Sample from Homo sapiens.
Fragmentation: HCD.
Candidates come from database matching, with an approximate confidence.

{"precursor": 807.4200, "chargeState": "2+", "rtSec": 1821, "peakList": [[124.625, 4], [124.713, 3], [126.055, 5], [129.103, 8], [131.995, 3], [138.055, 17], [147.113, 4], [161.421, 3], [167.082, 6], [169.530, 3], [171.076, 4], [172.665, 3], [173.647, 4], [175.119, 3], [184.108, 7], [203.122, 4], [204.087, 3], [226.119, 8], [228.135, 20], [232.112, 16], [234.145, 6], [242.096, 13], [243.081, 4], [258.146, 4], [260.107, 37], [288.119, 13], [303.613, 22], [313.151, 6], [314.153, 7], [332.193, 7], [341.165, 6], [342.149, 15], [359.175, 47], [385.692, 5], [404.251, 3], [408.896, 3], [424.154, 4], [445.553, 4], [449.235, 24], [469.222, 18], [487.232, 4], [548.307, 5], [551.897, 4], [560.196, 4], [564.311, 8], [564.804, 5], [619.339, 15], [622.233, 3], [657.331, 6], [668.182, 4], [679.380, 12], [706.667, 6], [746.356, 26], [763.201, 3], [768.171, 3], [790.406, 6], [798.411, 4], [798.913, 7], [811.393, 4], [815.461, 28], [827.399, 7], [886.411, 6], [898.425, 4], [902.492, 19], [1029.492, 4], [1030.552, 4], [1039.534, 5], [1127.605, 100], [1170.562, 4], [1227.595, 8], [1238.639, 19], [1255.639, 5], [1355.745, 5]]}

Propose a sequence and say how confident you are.
QMVQPQSPVAVSQSK [0.99]

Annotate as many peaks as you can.
m/z 129.103: y1-H2O
m/z 147.113: y1
m/z 226.119: internal QP
m/z 228.135: internal VQ
m/z 232.112: a2
m/z 234.145: y2
m/z 242.096: b2-H2O
m/z 243.081: b2-NH3
m/z 258.146: internal AVS
m/z 260.107: b2
m/z 313.151: internal PQS
m/z 341.165: b3-H2O
m/z 342.149: b3-NH3
m/z 359.175: b3
m/z 449.235: y4
m/z 469.222: b4-H2O
m/z 487.232: b4
m/z 548.307: y5
m/z 564.311: y11^2
m/z 619.339: y6
m/z 798.411: p-H2O^2
m/z 798.913: p-NH3^2
m/z 815.461: y8
m/z 902.492: y9
m/z 1030.552: y10
m/z 1127.605: y11
m/z 1238.639: y12-NH3